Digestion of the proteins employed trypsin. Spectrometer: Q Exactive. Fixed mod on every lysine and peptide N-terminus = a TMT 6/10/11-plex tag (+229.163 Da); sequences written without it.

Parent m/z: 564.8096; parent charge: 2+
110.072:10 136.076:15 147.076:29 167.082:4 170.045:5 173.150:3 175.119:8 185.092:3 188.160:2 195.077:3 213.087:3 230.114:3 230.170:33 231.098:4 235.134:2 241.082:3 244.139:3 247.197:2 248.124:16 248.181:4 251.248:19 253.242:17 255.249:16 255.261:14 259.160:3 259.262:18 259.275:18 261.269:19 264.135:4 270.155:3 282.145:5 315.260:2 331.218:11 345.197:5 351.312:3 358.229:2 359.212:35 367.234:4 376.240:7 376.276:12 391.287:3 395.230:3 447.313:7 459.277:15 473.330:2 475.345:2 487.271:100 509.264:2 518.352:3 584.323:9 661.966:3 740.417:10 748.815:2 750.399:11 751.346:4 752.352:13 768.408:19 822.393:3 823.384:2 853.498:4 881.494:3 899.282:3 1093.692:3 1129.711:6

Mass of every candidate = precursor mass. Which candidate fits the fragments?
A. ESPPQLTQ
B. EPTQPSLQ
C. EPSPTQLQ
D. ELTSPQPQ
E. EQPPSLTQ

E; EQPPSLTQ. How many b and y ions does each candidate match? 5 for A, 2 for B, 2 for C, 2 for D and 7 for E.

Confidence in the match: 99%
Identified fragments:
* 147.076 = y1
* 248.124 = y2
* 359.212 = b1
* 487.271 = b2
* 584.323 = b3
* 768.408 = b5
* 881.494 = b6
* 230.114 = y2-H2O
* 231.098 = y2-NH3
* 750.399 = b5-H2O
* 331.218 = a1
* 459.277 = a2
* 740.417 = a5
* 853.498 = a6
* 167.082 = internal PS-H2O
* 185.092 = internal PS
* 264.135 = internal PPS-H2O
* 282.145 = internal PPS
* 395.230 = internal PPSL
* 230.170 = cleaved tag